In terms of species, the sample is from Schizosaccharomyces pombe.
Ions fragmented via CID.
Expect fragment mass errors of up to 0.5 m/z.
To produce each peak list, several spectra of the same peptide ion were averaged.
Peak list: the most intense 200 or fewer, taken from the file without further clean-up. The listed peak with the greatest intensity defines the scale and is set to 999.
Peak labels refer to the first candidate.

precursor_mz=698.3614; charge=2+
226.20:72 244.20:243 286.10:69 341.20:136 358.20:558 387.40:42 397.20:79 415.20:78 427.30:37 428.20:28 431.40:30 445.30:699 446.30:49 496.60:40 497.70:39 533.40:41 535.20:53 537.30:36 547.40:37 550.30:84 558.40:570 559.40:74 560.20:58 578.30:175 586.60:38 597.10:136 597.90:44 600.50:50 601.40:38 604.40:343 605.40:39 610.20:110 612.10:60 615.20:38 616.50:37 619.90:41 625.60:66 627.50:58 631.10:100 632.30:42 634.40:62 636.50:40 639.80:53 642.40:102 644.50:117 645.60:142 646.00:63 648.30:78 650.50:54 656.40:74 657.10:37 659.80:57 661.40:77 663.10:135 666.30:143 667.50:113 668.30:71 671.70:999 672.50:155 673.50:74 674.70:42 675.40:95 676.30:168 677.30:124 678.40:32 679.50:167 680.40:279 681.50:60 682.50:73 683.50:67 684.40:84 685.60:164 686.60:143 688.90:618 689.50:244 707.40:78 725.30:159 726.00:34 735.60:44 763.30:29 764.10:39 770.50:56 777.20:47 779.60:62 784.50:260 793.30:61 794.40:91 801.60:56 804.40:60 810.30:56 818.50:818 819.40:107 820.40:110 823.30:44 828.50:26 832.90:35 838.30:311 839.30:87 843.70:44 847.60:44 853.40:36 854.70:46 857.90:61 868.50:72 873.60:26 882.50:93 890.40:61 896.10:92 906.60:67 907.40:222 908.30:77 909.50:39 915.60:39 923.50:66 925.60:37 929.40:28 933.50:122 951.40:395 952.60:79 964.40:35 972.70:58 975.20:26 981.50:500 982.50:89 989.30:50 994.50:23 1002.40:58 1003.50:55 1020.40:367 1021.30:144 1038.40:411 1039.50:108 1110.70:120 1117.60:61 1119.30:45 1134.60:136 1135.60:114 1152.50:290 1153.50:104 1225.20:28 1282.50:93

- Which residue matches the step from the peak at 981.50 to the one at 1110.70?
  The gap is 129.20, which matches glutamate (E), residue mass 129.04.

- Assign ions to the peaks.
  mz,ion
244.20,y2 +PK
358.20,y3 +N
445.30,y4 +S
558.40,y5 +I
671.70,y6 +L
818.50,y7 +F
981.50,y8 +Y
1110.70,y9 +E
1282.50,y11 +GD
286.10,b3 +IGD
415.20,b4 +E
578.30,b5 +Y
725.30,b6 +F
838.30,b7 +L
951.40,b8 +I
1038.40,b9 +S
1152.50,b10 +N
341.20,y3-NH3
397.20,b4-H2O
820.40,b7-H2O
933.50,b8-H2O
1020.40,b9-H2O
1134.60,b10-H2O
550.30,a5
688.90,precursor-H2O^2+
446.30,y4 isotope
559.40,y5 isotope
819.40,y7 isotope
839.30,b7 isotope
952.60,b8 isotope
982.50,y8 isotope
1021.30,b9-H2O isotope
1039.50,b9 isotope
1135.60,b10-H2O isotope
1153.50,b10 isotope

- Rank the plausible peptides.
    IGDEYFLISNPK (prob. 0.99)

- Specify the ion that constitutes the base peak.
  That peak, m/z 671.70, is y6: the last 6 residues (LISNPK), charge 1+.

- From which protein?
  Putative leucine--tRNA ligase, mitochondrial (SPAC4G8.09, Q09828), residues 608 to 619.